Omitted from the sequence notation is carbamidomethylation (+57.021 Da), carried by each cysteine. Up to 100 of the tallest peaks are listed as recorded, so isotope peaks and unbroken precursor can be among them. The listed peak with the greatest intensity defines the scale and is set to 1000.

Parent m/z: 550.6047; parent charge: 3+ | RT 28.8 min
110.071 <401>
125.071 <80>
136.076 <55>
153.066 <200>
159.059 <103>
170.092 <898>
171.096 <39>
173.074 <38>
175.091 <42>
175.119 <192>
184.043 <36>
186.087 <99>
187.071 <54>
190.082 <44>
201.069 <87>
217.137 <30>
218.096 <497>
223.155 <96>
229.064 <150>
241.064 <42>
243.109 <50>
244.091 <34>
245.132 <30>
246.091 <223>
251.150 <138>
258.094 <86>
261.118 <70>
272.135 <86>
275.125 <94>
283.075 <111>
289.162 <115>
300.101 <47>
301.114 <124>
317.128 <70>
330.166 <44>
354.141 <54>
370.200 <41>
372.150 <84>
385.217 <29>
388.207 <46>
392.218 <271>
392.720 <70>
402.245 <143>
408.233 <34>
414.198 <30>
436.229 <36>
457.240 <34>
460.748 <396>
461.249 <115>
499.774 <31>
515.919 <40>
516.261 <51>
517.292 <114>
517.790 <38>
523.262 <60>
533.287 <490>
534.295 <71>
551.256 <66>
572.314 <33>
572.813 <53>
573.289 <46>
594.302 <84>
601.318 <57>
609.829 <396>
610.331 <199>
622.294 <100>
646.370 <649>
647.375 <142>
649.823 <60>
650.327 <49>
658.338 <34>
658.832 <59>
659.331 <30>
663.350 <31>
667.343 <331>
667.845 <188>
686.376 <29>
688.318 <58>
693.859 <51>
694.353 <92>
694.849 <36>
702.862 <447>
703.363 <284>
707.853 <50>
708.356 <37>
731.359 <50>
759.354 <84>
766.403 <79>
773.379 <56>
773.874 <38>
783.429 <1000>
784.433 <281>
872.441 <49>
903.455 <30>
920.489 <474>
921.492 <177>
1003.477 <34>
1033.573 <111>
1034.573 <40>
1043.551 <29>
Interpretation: NMADGQLHHIMINR - high
Modifications: none
Monoisotopic mass: 1648.7926 Da
Precursor error: -0.2 ppm
Fragment matches: 110.07: imm H; 175.12: y1; 186.09: internal GQ; 187.07: internal AD; 217.14: internal IM-28; 218.10: a2; 223.16: internal LH-28; 229.06: b2-17; 244.09: internal ADG; 245.13: internal IM; 246.09: b2; 251.15: internal LH; 272.14: y2-17; 275.13: internal HH; 289.16: y2; 300.10: b3-17; 301.11: internal DGQ; 317.13: b3; 372.15: internal ADGQ; 385.22: y3-17; 388.21: internal LHH; 392.22: y6^2+; 392.72: y6^2+ M+1; 402.25: y3; 414.20: internal DGQL; 436.23: internal GQLH; 460.75: y7^2+; 461.25: y7^2+ M+1; 516.26: y4-17; 517.29: y8^2+; 517.79: y8^2+ M+1; 533.29: y4; 534.30: y4 M+1; 601.32: y10-17^2+; 609.83: y10^2+; 610.33: y10^2+ M+1; 646.37: y5; 647.38: y5 M+1; 658.34: y11-18^2+; 658.83: y11-17^2+; 659.33: y11-17^2+ M+1; 667.34: y11^2+; 667.85: y11^2+ M+1; 693.86: y12-18^2+; 694.35: y12-17^2+; 694.85: y12-17^2+ M+1; 702.86: y12^2+; 703.36: y12^2+ M+1; 766.40: y6-17; 783.43: y6; 784.43: y6 M+1; 903.46: y7-17; 920.49: y7; 921.49: y7 M+1; 1033.57: y8; 1034.57: y8 M+1

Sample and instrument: The sample: run type: standard. The technique used to fragment the peptides was HCD. Sample: chemically synthesised peptides.